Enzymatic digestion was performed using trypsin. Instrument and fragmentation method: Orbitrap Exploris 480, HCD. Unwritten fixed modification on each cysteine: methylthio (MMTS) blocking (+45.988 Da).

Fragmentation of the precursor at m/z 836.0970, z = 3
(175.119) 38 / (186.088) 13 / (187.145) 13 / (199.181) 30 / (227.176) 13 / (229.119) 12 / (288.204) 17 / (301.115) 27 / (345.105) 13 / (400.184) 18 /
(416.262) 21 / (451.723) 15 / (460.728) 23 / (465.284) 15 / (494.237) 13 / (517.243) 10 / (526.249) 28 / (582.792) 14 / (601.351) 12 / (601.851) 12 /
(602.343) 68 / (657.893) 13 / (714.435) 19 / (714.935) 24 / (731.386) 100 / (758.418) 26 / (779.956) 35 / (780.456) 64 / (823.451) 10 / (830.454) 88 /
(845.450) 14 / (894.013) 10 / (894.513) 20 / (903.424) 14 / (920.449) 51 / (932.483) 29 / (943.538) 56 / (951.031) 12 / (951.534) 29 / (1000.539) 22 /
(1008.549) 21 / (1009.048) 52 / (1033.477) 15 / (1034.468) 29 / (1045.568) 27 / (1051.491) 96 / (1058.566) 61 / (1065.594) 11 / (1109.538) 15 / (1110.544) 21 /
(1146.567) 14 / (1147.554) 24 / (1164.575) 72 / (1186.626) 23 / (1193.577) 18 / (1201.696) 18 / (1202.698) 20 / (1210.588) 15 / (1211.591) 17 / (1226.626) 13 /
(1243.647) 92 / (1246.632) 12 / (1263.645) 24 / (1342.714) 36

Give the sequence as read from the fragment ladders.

For precursor m/z 836.0970 and charge 3+: neutral mass 2505.269 Da.

y ladder, read from the C-terminal end, beginning with water plus a proton (19.018):
y1 175.119: +156.101 = R
y2 288.204: +113.085 = L/I
y3 416.262: +128.058 = Q
y4 602.343: +186.081 = W
y5 731.386: +129.043 = E
y6 830.454: +99.068 = V
y7 943.538: +113.084 = L/I
y8 1058.566: +115.028 = D
y9 1186.626: +128.060 = Q
y10 1243.647: +57.021 = G
y11 1342.714: +99.067 = V
Delta mass, final y ion to intact peptide (MH+): 1163.56 = a gap that this step does not resolve

In the b series, reading runs from the N-terminus and begins at a proton (1.007):
b? 494.237: +493.230 = a gap that this step does not resolve
b? 920.449: +426.212 = a gap that this step does not resolve
b? 1051.491: +131.042 = M
b? 1164.575: +113.084 = L/I
b? 1263.645: +99.070 = V

Putting the steps together: [493.230 Da][426.212 Da]MLVGQDLVEWQLR. This is not a full sequence. Read L as L or I.

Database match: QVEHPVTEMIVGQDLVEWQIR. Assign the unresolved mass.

493.230: QVEH, 493.228 by calculation
426.212: PVTE, 426.211 by calculation
Peptide mass: 2505.269 Da (calculated).

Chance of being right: 0.99
Ion assignments:
m/z 175.12: y1
m/z 186.09: internal GQ
m/z 229.12: internal VE
m/z 288.20: y2
m/z 301.12: internal GQD
m/z 400.18: internal VGQD
m/z 416.26: y3
m/z 451.72: b8-H2O 2+
m/z 460.73: b8 2+
m/z 494.24: b4
m/z 517.24: b9-H2O 2+
m/z 526.25: b9 2+
m/z 582.79: b10 2+
m/z 602.34: y4
m/z 731.39: y5
m/z 830.45: y6
m/z 903.42: b8-NH3
m/z 920.45: b8
m/z 943.54: y7
m/z 1033.48: b9-H2O
m/z 1034.47: b9-NH3
m/z 1051.49: b9
m/z 1058.57: y8
m/z 1146.57: b10-H2O
m/z 1147.55: b10-NH3
m/z 1164.58: b10
m/z 1186.63: y9
m/z 1226.63: y10-NH3
m/z 1243.65: y10
m/z 1263.65: b11
m/z 1342.71: y11